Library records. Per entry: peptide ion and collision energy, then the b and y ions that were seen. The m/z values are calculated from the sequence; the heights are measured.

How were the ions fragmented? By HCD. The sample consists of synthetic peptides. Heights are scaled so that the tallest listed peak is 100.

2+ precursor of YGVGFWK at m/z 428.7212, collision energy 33
147.113	33	y1
221.092	38	b2
318.679	1	y5^2+
320.160	1	b3
333.192	100	y2
377.182	1	b4
480.261	13	y3
537.282	55	y4
636.350	20	y5
693.372	75	y6

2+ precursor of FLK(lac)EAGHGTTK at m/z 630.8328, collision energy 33
147.113	8	y1
248.160	10	y2
261.160	16	b2
406.230	21	y4
461.276	29	b3
500.757	44	y9^2+
543.289	15	y5
557.299	23	y10^2+
590.318	4	b4
600.310	31	y6
671.347	53	y7
800.390	88	y8
855.436	4	b7
912.457	4	b8
1000.506	100	y9
1013.505	4	b9
1113.590	9	y10
1114.553	3	b10

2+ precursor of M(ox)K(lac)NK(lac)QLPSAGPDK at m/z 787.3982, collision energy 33
147.113	7	y1
262.140	2	y2
348.159	25	b2
359.193	12	y3
416.214	27	y4
462.202	10	b3
487.251	14	y5
544.276	1	b8^2+
574.283	10	y6
662.318	13	b4
671.336	100	y7
784.420	27	y8
790.376	6	b5
903.460	5	b6
912.479	14	y9
1112.595	18	y10
1226.638	25	y11
1426.754	1	y12

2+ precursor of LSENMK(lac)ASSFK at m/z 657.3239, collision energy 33
147.113	23	y1
201.123	31	b2
294.181	21	y2
330.166	6	b3
370.203	2	y6^2+
381.213	27	y3
435.723	7	y7^2+
444.209	7	b4
468.245	62	y4
492.745	2	y8^2+
539.282	100	y5
575.249	6	b5
739.398	85	y6
775.365	2	b6
870.439	49	y7
984.482	79	y8
1113.525	56	y9
1200.557	75	y10